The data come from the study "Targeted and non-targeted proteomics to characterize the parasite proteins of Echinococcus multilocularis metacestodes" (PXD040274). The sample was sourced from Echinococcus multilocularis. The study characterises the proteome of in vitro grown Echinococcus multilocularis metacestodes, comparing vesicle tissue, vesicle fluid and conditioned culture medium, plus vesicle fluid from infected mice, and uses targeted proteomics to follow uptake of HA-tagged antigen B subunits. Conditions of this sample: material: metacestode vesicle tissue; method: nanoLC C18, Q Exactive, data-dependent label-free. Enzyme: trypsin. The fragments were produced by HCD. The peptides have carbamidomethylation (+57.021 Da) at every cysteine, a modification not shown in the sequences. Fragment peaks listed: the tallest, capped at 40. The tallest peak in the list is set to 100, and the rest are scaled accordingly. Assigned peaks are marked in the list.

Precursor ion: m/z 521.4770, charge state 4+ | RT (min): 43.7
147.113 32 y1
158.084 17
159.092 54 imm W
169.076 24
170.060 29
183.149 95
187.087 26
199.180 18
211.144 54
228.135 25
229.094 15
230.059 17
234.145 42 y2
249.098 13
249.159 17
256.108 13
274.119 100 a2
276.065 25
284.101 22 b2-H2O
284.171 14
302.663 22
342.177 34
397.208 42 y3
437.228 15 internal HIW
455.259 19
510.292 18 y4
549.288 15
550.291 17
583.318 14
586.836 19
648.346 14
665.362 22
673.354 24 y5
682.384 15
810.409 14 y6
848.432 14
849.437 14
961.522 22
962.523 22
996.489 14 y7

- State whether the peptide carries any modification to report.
  Nope.

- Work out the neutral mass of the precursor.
  Taking the proton mass 1.00728 off the m/z and then multiplying by 4 gives 2081.879 Da.

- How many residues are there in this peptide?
  Residue count: 15.

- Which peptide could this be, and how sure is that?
  DWCDMEHIWHYIYSK
Assignment confidence: confident, 99%
Another precursor seems to contribute: INNIQVIIPILEAVHQHK [z=4] - b2 228.135, y2 284.171, b3 342.177, b4 455.259, y4 549.288, b5 583.318, b6 682.384, y7 848.432, y8 961.522